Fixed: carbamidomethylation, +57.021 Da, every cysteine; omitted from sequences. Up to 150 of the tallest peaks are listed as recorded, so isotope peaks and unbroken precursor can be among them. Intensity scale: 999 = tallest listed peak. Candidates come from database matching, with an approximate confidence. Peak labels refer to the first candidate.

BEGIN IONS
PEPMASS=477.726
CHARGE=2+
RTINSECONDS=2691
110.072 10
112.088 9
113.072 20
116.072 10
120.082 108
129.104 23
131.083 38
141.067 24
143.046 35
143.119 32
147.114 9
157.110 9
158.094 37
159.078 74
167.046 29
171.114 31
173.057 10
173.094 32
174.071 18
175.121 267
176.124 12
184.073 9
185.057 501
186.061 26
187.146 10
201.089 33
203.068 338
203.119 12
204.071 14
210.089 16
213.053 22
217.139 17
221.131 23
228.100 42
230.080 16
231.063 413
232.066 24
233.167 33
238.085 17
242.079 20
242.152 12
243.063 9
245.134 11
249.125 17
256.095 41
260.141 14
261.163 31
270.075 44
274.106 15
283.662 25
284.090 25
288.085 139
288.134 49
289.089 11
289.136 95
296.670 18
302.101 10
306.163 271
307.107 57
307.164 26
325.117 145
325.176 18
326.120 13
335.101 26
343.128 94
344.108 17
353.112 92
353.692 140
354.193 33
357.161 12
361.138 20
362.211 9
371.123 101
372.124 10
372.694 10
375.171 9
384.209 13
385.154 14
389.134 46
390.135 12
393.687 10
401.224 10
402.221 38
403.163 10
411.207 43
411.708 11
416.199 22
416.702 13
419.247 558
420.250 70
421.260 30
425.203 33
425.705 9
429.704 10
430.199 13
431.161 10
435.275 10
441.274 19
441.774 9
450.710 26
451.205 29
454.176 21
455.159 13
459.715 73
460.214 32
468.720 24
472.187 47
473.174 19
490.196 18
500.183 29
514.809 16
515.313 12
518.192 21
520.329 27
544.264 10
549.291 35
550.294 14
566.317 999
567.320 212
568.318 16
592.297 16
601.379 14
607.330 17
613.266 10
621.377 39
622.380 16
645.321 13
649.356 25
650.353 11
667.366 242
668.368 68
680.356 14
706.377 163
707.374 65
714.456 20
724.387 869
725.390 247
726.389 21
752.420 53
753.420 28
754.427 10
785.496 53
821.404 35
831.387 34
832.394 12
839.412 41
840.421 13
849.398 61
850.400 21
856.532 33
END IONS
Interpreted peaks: 566.317 y4, 724.387 y6, 419.247 y3, 231.063 b2, 203.068 a2, 306.163 y2, 175.121 y1, 725.390 y6 isotope, 667.366 y5, 567.320 y4 isotope, 706.377 y6-H2O, 353.692 y6-H2O 2+, 288.085 b3, 120.082 imm F, 371.123 b4-H2O, 289.136 y2-NH3, 159.078 int GT, 420.250 y3 isotope, 668.368 y5 isotope, 707.374 y6-H2O isotope, 389.134 b4, 270.075 b3-H2O, 411.207 y7-H2O 2+, 839.412 y7, 256.095 int DGT-H2O, 402.221 y3-NH3, 131.083 int GT-CO, 158.094 y1-NH3, 549.291 y4-NH3, 821.404 y7-H2O, 354.193 y6-H2O 2+ isotope, 233.167 int FL-CO, 261.163 int FL, 307.164 y2 isotope, 283.662 y4 2+, 649.356 y5-H2O, 232.066 b2 isotope, 141.067 int GT-H2O, 468.720 precursor-H2O 2+, 221.131 int TF-CO, 213.053 b2-H2O, 726.389 y6 2nd isotope, 518.192 b5-H2O, 361.138 a4, 217.139 int LM-CO, 249.125 int TF, 274.106 int DGT, 204.071 a2 isotope, 550.294 y4-NH3 isotope, 840.421 y7 isotope, 390.135 b4 isotope, 176.124 y1 isotope, 289.089 b3 isotope, 411.708 y7-H2O 2+ isotope, 245.134 int LM, 173.057 int DG, 372.124 b4-H2O isotope, 112.088 imm R-NH3, 157.110 y1-H2O, 362.211 int TFL
Plausible peptides: {"N[+0.9840]DGTFLMR": 0.99}
PTMs: deamidation on N1
Matched intensity: 70%
Cleavages seen: 7 of 7
Measured neutral mass: 953.437 Da
Residues the ladder does not order: none

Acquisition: The sample analysed here came from Homo sapiens. Digestion: trypsin. Tandem mass spectra were obtained by HCD.